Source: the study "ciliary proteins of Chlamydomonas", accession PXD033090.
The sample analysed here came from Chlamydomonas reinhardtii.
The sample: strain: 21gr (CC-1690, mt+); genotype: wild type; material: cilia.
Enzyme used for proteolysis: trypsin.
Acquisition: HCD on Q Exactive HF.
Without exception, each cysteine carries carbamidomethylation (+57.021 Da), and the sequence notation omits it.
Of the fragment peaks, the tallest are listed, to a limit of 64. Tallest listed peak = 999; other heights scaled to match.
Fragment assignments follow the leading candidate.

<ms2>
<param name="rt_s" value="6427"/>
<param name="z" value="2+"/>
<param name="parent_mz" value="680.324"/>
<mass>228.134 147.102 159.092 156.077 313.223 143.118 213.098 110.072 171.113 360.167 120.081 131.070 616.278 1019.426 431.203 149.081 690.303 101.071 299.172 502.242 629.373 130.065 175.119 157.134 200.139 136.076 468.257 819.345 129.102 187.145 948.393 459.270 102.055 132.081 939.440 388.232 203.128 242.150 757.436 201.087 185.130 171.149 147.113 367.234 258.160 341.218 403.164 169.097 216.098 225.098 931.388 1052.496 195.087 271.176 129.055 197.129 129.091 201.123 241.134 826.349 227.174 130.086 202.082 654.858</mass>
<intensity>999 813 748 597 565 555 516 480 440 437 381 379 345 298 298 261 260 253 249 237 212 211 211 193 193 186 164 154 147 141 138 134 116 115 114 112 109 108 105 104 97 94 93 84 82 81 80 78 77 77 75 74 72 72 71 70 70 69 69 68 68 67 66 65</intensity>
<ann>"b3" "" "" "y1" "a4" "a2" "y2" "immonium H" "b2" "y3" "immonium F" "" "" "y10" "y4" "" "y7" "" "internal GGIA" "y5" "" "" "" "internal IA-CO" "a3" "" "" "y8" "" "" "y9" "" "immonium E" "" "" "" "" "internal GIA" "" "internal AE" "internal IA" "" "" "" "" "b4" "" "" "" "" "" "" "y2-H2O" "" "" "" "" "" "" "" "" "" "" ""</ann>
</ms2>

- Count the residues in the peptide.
  14 residues.

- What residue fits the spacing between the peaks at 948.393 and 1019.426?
  The spacing of 71.033 matches alanine (A), whose residue mass is 71.037.

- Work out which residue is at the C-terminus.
  Residue: histidine (H).

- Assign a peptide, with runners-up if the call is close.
  LGGIAEEGMAAFGH
Probability: 99%
Not ruled out: n/a

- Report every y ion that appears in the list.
  y1, y2, y3, y4, y5, y7, y8, y9 and y10.

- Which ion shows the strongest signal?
  The peak at m/z 228.134 belongs to b3, i.e. the first 3 residues (LGG), charge 1+.